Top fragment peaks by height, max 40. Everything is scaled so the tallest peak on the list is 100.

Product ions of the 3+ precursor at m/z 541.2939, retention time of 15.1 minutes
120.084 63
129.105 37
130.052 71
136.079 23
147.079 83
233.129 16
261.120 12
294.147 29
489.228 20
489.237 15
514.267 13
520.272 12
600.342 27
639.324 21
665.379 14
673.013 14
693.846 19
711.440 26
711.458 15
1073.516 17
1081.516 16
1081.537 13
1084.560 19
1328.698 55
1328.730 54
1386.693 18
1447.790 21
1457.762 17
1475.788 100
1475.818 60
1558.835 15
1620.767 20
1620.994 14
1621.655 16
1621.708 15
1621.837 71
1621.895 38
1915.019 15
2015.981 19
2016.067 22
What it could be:
  VKQKVQPYLDEFQ [0.90]
Theoretical neutral mass: 1620.8512 Da
Precursor error: +5.4 ppm
Cleavages seen: 4 of 12
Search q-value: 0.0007
Protein match: Apolipoprotein A-I (APOA1, P15497)
Protein positions: 116-128
Species: Bos taurus
Observed mass: 1620.860 Da
Order taken from the database: V1-Q6, P7-D10
Interpreted peaks:
y1	147.079
y2	294.147
b6	711.458
b10²⁺	600.342
b11	1328.730
b12	1475.788
y1-NH3	130.052
b12-H2O	1457.762
int PYLD	489.237
Imm-F	120.084
Imm-Y	136.079

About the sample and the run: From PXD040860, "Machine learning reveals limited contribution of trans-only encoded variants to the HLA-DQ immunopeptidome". In terms of species, the sample is from Homo sapiens. Experimental condition: run type: fraction series; strain: IHW09084; material: HLA-homozygous B lymphoblastoid cells; medium: RPMI with 15% fetal bovine serum and sodium pyruvate; extract: HLA-DQ-bound peptides (SPVL3 antibody affinity eluate); fraction: RP-HPLC fraction 21. There was no protease digestion in this experiment. Spectra were acquired on TripleTOF 5600.